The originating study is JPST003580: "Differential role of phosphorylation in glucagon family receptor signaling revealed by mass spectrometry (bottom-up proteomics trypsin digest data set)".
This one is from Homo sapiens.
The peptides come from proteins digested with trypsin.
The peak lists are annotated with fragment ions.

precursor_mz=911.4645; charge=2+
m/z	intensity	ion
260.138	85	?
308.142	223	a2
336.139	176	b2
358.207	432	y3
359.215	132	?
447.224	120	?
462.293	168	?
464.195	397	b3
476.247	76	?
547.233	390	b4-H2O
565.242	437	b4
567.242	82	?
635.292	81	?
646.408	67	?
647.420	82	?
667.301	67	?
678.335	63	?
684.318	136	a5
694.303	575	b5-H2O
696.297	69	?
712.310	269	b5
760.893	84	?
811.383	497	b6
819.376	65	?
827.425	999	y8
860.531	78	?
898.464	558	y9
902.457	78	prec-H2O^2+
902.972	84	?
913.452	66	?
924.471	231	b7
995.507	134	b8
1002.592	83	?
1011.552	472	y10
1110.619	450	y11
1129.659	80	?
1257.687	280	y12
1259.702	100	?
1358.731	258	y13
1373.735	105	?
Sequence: [+57.0215]-FMQTFVLAPEGSVPNK - 75%